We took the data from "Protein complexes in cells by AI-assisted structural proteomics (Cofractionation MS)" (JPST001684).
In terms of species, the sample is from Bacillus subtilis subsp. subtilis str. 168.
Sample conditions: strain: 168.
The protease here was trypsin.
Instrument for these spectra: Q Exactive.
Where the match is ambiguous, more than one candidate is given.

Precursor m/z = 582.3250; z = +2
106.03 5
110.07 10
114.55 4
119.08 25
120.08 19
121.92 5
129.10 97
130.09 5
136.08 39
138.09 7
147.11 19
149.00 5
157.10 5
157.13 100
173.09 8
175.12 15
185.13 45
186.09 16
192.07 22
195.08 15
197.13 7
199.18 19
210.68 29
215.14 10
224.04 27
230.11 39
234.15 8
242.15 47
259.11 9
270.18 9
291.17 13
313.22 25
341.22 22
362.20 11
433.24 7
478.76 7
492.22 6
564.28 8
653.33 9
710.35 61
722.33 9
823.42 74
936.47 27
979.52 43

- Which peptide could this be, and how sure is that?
  #1 AIGVLGGYAAGSK (0.99)

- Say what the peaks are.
  147.11 [y1 +K]; 234.15 [y2 +S]; 291.17 [y3 +G]; 362.20 [y4 +A]; 433.24 [y5 +A]; 653.33 [y7 +GY]; 710.35 [y8 +G]; 823.42 [y9 +L]; 979.52 [y11 +GV]; 185.13 [b2 +AI]; 242.15 [b3 +G]; 341.22 [b4 +V]; 129.10 [y1-H2O]; 130.09 [y1-NH3]; 157.13 [a2]; 313.22 [a4]; 157.10 [internal GV]; 270.18 [internal IGV]; 136.08 [immonium Y]

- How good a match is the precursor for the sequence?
  Expected m/z 582.3246; deviation +0.7 ppm.